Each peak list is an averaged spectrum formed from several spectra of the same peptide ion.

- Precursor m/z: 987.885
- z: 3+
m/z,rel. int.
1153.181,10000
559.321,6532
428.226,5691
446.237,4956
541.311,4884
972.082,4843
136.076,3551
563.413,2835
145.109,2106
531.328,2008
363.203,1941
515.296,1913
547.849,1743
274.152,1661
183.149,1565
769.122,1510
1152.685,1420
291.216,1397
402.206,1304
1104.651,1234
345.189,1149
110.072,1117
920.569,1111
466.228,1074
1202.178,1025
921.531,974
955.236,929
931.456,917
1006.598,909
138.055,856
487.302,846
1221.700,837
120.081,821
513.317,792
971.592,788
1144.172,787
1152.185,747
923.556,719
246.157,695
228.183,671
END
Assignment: [iTRAQ4plex]-EATLPPVS[Phospho]PPK[iTRAQ4plex]AALSVDEVEK[iTRAQ4plex]K[iTRAQ4plex] (99%)
Modifications: an iTRAQ 4-plex tag on the N-terminus, phosphorylation on S8, an iTRAQ 4-plex tag on K11, an iTRAQ 4-plex tag on K21 and an iTRAQ 4-plex tag on K22
Elemental formula: C119[13C]12H222N29[15N]4O41P
Theoretical neutral mass: 2960.6323 Da
Matched intensity: 69%
Residues the ladder does not order: P5-S8, P10-L14, S15-D17, E18-E20
Ions assigned:
intact tag 145.109
a1 246.157
b1 274.152
y1 291.216
b2 345.189
b3-H2O 428.226
b3 446.237
a4 531.328
b4-H2O 541.311
b4 559.321
y2 563.413
y5 920.569
y13++ 923.556
parent-H3PO4+++ 955.236
y14++ 972.082
y15-H3PO4++ 1006.598
y17-H3PO4++ 1104.651
y18-H3PO4++ 1153.181
y18++ 1202.178
y8 1221.700

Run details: The biological material was derived from Mus musculus. The data were collected using HCD fragmentation.